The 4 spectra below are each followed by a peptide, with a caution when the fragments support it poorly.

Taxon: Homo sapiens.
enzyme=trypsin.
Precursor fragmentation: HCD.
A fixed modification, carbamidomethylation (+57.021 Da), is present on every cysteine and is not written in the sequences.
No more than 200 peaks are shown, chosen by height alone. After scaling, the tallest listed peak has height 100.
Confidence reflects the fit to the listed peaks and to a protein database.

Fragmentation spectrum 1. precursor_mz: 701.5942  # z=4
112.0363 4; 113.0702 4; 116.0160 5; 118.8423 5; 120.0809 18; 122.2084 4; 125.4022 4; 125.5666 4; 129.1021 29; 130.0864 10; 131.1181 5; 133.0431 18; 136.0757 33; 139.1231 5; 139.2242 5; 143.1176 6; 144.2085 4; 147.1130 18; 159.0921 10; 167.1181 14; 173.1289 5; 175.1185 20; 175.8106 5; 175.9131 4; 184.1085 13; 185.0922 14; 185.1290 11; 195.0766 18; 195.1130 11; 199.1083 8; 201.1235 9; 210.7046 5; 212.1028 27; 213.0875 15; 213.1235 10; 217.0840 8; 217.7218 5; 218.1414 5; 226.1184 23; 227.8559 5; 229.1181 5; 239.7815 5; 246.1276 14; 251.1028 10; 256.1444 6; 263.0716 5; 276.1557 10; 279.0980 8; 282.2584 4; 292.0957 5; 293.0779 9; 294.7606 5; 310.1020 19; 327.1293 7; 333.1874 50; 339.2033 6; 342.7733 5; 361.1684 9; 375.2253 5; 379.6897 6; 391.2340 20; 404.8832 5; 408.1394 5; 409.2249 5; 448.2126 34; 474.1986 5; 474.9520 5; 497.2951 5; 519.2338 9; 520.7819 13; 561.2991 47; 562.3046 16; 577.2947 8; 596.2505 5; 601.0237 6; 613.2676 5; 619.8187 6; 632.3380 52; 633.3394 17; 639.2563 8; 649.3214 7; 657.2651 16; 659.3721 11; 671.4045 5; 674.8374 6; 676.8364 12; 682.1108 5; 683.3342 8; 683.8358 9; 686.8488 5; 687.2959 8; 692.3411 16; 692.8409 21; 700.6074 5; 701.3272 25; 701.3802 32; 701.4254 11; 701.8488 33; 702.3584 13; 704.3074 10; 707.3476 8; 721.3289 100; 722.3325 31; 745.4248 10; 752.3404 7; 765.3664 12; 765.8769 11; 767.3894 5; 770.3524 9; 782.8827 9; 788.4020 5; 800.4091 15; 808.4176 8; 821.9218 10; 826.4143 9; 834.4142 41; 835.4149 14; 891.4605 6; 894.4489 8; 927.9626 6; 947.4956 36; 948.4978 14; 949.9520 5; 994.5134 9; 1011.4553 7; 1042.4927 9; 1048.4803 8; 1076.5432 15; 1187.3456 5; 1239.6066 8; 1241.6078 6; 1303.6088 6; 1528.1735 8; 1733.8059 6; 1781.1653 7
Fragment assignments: 175.1185 is y1 +R; 333.1874 is y3 +GT; 448.2126 is y4 +D; 561.2991 is y5 +L; 721.3289 is y6 +C; 361.1684 is y6(2+); 834.4142 is y7 +L; 947.4956 is y8 +L; 1076.5432 is y9 +E; 1239.6066 is y10 +Y; 826.4143 is y20(3+); 212.1028 is b2 +NP; 327.1293 is b3 +D; 704.3074 is y6-17; 195.0766 is b2-17; 310.1020 is b3-17; 184.1085 is a2; 408.1394 is DYE internal; 133.0431 is immonium C(cam); 136.0757 is immonium Y; 143.1176 is immonium K(ac); 159.0921 is immonium W; 562.3046 is y5+i; 722.3325 is y6+i; 835.4149 is y7+i; 948.4978 is y8+i
Suggested sequence: NPDPWAKNLNEK(+42.01)DYELLCLDGTR
Probability: 40%
Alternatives: NPDPWAK(+42.01)NLNEKDYELLCLDGTR 25%; (+42.01)-NPDPWAKNLNEKDYELLCLDGTR 20%
The peaks do not settle the modification site.
Protein: Serotransferrin (TF, P02787)
Residues: 565-587

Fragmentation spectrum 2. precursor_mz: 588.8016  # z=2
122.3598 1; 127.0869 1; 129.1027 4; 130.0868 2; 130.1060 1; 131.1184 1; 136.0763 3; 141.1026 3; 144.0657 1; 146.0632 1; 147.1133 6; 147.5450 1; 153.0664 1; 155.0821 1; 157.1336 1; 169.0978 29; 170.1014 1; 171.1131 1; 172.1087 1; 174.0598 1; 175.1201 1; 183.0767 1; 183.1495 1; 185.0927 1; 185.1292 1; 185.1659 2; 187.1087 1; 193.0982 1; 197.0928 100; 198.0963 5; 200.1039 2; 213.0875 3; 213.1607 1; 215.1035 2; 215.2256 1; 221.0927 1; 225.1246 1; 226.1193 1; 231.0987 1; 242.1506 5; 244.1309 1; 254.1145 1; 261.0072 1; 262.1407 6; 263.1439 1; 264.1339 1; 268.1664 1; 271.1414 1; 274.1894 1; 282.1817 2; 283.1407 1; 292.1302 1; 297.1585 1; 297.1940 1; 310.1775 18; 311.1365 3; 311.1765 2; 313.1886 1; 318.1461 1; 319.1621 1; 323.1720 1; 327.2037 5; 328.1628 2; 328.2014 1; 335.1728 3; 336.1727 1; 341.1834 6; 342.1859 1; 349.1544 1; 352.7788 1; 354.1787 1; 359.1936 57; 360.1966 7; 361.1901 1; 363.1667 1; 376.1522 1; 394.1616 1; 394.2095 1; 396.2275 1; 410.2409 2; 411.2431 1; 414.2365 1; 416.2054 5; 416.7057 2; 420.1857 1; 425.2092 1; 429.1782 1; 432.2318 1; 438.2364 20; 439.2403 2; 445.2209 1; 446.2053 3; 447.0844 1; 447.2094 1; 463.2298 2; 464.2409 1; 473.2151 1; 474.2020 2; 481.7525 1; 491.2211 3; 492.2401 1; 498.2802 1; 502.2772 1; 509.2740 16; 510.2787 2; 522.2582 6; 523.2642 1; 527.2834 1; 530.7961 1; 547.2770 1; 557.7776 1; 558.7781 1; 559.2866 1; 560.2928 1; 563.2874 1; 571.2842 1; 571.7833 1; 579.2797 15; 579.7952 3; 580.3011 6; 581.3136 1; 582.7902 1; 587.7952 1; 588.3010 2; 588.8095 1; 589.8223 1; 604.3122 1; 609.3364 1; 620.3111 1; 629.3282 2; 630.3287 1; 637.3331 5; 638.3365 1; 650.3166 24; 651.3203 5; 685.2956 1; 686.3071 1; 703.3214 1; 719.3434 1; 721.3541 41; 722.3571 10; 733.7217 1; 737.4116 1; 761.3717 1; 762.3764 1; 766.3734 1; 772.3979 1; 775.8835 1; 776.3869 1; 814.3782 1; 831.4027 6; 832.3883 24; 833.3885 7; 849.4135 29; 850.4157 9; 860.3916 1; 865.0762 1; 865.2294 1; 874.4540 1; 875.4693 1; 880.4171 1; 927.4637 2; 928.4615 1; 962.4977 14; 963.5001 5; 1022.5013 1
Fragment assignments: 147.1133 is y1 +K; 262.1407 is y2 +D; 359.1936 is y3 +P; 522.2582 is y4 +Y; 579.2797 is y5 +G; 650.3166 is y6 +A; 721.3541 is y7 +A; 849.4135 is y8 +Q; 425.2092 is y8(2+); 962.4977 is y9 +I; 481.7525 is y9(2+); 144.0657 is b1 +(+42.01)-T; 215.1035 is b2 +A; 527.2834 is b5 +IQA; 129.1027 is y1-18; 130.0868 is y1-17; 244.1309 is y2-18; 341.1834 is y3-18; 831.4027 is y8-18; 832.3883 is y8-17; 416.2054 is y8-18(2+); 197.0928 is b2-18; 310.1775 is b3-18; 438.2364 is b4-18; 509.2740 is b5-18; 637.3331 is b7-18; 187.1087 is a2; 579.7952 is precursor-18(2+); 157.1336 is AI-28 internal; 172.1087 is QA-28 internal; 185.0927 is PD-28 internal; 185.1292 is AI internal; 193.0982 is GY-28 internal; 200.1039 is QA internal; 213.0875 is PD internal; 221.0927 is GY internal; 242.1506 is IQ internal; 271.1414 is QAA internal; 292.1302 is AGY internal; 313.1886 is AIQ internal; 318.1461 is GYP internal; 328.1628 is QAAG internal; 363.1667 is AAGY internal; 376.1522 is YPD internal; 136.0763 is immonium Y; 130.1060 is y1-18+i; 198.0963 is b2-18+i; 263.1439 is y2+i; 342.1859 is y3-18+i; 360.1966 is y3+i; 416.7057 is y8-18(2+)+i; 439.2403 is b4-18+i; 510.2787 is b5-18+i; 523.2642 is y4+i; 638.3365 is b7-18+i; 651.3203 is y6+i; 722.3571 is y7+i; 833.3885 is y8-17+i; 850.4157 is y8+i; 963.5001 is y9+i
Suggested sequence: (+42.01)-TAIQAAGYPDK
Probability: 99%
Intensity explained: 81%
Protein: Beta-enolase (ENO3, P13929)
Residues: 229-239

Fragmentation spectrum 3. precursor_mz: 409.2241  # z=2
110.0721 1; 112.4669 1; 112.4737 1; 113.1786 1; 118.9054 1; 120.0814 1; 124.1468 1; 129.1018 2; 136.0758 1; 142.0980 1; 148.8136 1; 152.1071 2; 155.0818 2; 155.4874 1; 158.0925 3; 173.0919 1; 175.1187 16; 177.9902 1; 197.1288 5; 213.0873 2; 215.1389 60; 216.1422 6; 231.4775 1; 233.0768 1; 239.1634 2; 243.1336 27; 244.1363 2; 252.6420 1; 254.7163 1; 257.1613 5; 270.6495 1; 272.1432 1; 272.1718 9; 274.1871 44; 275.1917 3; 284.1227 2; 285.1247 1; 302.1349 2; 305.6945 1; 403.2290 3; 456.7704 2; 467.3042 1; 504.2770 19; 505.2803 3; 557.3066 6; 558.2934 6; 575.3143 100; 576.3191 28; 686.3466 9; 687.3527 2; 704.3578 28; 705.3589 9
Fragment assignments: 175.1187 is y1 +R; 274.1871 is y2 +V; 403.2290 is y3 +E; 504.2770 is y4 +T; 252.6420 is y4(2+); 575.3143 is y5 +A; 704.3578 is y6 +Q(+0.98); 243.1336 is b2 +LQ(+0.98); 158.0925 is y1-17; 257.1613 is y2-17; 557.3066 is y5-18; 558.2934 is y5-17; 686.3466 is y6-18; 215.1389 is a2; 155.0818 is AT-18 internal; 173.0919 is AT internal; 284.1227 is Q(+0.98)AT-18 internal; 302.1349 is Q(+0.98)AT internal; 216.1422 is a2+i; 244.1363 is b2+i; 275.1917 is y2+i; 505.2803 is y4+i; 576.3191 is y5+i; 687.3527 is y6-18+i; 705.3589 is y6+i
Suggested sequence: LQ(+0.98)ATEVR
Probability: 99%
Intensity explained: 90%
Protein: Multifunctional methyltransferase subunit TRM112-like protein (TRMT112, Q9UI30)
Residues: 25-31

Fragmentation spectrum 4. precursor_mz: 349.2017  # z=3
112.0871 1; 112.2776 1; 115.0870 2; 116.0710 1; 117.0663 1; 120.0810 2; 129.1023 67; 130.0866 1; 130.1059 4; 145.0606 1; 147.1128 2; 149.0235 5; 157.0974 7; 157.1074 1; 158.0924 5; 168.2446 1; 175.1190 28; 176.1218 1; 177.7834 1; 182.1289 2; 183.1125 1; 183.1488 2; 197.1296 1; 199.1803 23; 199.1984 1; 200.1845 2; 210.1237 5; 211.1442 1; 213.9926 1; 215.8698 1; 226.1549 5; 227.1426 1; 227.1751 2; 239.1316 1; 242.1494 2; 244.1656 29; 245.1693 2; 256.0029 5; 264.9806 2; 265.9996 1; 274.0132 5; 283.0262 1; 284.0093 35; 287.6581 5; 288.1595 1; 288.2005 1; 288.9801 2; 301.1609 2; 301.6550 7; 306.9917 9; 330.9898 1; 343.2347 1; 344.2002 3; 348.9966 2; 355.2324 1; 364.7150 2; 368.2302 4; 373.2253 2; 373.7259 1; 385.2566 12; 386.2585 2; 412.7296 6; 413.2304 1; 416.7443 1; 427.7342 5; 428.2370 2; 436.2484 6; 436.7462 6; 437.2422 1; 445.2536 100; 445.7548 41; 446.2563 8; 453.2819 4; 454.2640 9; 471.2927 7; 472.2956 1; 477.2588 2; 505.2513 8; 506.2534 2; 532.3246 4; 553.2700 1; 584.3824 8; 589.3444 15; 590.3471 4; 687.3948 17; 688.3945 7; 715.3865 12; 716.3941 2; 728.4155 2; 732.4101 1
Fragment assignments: 175.1190 is y1 +R; 288.2005 is y2 +L; 385.2566 is y3 +P; 532.3246 is y4 +F; 589.3444 is y5 +G; 373.2253 is y6(2+) +R; 416.7443 is y7(2+) +S; 445.2536 is y8(2+) +G; 157.0974 is b2 +GV; 436.2484 is b9(2+); 157.1074 is y1-18; 158.0924 is y1-17; 368.2302 is y3-17; 728.4155 is y6-17; 364.7150 is y6-17(2+); 436.7462 is y8-17(2+); 427.7342 is b9-17(2+); 129.1023 is a2; 117.0663 is GS-28 internal; 145.0606 is GS internal; 183.1488 is PL-28 internal; 211.1442 is PL internal; 301.1609 is GSR internal; 112.0871 is immonium R-17; 120.0810 is immonium F; 130.1059 is a2+i; 176.1218 is y1+i; 373.7259 is y6(2+)+i; 386.2585 is y3+i; 428.2370 is b9-17(2+)+i; 445.7548 is y8(2+)+i; 446.2563 is y8(2+)+2i; 590.3471 is y5+i
Suggested sequence: GVGSRGFPLR
Probability: 99%
Intensity explained: 56%
Protein: Multifunctional methyltransferase subunit TRM112-like protein (TRMT112, Q9UI30)
Residues: 15-24